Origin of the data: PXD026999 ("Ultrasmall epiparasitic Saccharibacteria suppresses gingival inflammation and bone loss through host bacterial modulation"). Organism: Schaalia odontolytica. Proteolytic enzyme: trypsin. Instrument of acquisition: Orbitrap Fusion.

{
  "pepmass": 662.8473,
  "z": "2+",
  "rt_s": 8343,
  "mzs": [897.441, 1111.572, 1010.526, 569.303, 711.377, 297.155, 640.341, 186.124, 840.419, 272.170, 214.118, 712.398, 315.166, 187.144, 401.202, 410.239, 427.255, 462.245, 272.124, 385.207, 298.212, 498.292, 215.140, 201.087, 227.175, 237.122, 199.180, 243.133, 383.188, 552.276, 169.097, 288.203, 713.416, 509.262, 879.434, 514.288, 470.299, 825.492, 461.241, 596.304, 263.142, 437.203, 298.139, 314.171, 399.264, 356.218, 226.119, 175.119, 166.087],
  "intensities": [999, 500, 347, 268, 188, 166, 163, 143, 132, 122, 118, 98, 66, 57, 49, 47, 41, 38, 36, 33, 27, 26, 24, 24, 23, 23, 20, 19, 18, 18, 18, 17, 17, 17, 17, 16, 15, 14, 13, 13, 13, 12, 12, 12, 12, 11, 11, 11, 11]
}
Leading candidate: NVTIGEAAPAEPR (near certain)
Modified residues: none | Calculated monoisotopic mass: 1323.6783 Da | Bond coverage: 9 of 12 | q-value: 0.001 | Source protein: DUF3618 domain-containing protein (APY09_01810, A0A0V8RYK5) | Species: Schaalia odontolytica
Assigned peaks: int(AP) (169.10); y1 (175.12); a2 (186.12); int(TI-CO) (187.14); int(EA) (201.09); b2 (214.12); int(TI) (215.14); int(EAA) (272.12); y2 (272.17); b3-H2O (297.16); b3-NH3 (298.14); b3 (315.17); int(TIGE) (401.20); b4-H2O (410.24); y5-NH3 (552.28); y5 (569.30); b6-H2O (596.30); y6 (640.34); y7 (711.38); y8 (840.42); y9-H2O (879.43); y9 (897.44); y10 (1010.53); y11 (1111.57)